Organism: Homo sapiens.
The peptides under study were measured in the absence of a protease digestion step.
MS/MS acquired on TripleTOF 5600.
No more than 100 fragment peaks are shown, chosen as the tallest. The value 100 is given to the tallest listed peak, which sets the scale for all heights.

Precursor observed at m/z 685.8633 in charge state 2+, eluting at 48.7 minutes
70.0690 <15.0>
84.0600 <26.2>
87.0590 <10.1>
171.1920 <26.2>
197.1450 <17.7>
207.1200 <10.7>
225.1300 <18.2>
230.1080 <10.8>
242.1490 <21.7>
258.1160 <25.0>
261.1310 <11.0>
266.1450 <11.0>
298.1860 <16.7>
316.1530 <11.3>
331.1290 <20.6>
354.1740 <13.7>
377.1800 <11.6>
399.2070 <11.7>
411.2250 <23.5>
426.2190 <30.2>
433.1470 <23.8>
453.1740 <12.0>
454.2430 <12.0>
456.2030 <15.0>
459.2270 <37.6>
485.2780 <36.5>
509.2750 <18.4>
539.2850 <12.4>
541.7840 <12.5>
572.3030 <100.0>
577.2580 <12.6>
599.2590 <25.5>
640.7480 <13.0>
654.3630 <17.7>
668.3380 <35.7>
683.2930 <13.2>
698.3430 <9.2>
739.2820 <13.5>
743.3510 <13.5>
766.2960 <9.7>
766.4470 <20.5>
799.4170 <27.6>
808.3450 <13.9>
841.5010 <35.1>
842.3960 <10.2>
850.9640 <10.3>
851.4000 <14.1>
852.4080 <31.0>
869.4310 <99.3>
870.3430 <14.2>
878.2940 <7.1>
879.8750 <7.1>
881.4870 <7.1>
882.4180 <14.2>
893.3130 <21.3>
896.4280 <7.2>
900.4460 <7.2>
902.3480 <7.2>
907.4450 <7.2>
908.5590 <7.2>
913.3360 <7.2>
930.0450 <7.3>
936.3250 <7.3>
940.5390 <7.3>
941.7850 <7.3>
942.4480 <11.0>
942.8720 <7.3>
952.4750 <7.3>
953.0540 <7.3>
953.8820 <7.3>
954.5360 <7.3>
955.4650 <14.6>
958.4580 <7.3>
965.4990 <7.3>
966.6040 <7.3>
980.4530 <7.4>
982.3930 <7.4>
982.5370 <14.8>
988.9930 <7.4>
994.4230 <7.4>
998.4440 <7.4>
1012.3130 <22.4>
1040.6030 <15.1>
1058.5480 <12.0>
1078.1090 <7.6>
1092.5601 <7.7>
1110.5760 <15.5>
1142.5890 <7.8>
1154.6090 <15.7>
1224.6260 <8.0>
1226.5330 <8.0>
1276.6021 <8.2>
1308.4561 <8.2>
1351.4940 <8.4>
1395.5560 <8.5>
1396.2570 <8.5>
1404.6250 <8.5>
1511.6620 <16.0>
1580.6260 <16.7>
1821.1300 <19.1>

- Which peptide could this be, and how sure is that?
  SENKLPAELQEL (high)

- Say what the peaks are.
  572.3030 is b_5; 869.4310 is b_8; 459.2270 is b_4; 852.4080 is b_8-NH3; 426.2190 is b_8-H2O^2+; 799.4170 is y_7; 411.2250 is internal-LPAE; 331.1290 is b_3; 1110.5760 is b_10; 1040.6030 is y_9; 982.5370 is b_9; 539.2850 is internal-PAELQ; 1092.5601 is b_10-H2O; 965.4990 is b_9-NH3

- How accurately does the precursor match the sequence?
  Calculated m/z: 685.8617; error: +2.3 ppm.

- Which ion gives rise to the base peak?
  m/z 572.3030 corresponds to b_5, i.e. the first 5 residues (SENKL), charge 1+.